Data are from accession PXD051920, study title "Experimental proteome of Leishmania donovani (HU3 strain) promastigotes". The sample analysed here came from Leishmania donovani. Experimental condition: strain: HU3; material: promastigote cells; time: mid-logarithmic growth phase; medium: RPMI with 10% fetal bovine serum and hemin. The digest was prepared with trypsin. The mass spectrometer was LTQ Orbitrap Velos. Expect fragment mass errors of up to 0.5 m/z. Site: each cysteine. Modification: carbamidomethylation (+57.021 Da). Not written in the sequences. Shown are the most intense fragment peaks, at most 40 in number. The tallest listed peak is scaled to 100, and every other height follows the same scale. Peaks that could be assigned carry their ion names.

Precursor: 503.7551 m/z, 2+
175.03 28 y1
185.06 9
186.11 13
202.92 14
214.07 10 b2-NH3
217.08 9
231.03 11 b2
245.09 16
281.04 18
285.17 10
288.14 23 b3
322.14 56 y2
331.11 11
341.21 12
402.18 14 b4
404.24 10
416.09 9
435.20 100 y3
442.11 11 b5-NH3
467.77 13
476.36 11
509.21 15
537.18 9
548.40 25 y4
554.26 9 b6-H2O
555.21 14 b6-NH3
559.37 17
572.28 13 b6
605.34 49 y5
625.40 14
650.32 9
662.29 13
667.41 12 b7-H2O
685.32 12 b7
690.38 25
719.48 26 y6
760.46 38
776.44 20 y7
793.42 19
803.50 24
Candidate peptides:
* DN[+0.9840]GNGLLFR (prob. 90%)
Intensity explained: 56%; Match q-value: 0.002; From protein: Calpain-like cysteine peptidase, putative (CGC20_38485, E9BBX4); Location: 24-32; Taxon: Leishmania donovani; Stretches of unproven order: D1-N2